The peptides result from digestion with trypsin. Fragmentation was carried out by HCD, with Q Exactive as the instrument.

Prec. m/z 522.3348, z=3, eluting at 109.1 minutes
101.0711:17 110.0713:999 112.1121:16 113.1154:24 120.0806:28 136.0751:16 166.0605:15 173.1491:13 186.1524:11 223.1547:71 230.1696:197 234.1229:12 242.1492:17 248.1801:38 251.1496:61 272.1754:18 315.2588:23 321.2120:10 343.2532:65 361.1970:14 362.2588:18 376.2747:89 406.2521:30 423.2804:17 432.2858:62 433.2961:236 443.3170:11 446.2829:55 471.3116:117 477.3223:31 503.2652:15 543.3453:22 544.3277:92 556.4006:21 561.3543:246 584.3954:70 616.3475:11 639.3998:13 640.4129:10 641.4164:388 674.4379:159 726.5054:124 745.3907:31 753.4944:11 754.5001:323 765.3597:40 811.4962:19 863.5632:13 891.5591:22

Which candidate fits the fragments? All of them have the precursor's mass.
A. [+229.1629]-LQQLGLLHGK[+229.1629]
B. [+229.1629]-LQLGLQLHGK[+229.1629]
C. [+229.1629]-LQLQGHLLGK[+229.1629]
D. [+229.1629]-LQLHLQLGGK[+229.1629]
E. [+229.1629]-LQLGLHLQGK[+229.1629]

[+229.1629]-LQLGLHLQGK[+229.1629], listed as E. Count of matched b and y ions: 4 for A, 9 for B, 5 for C, 5 for D and 13 for E.

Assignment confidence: confident
Fragment annotation:
  101.0711 immonium Q
  110.0713 immonium H
  223.1547 int LH-CO
  230.1696 cleaved tag
  242.1492 int QL
  251.1496 int LH
  315.2588 a1
  343.2532 b1
  376.2747 y1
  406.2521 y5++
  433.2961 y2
  443.3170 a2
  446.2829 b6++
  471.3116 b2
  543.3453 y3-H2O
  544.3277 y3-NH3
  556.4006 a3
  561.3543 y3
  584.3954 b3
  641.4164 b4
  674.4379 y4
  726.5054 a5
  754.5001 b5
  811.4962 y5
  863.5632 a6
  891.5591 b6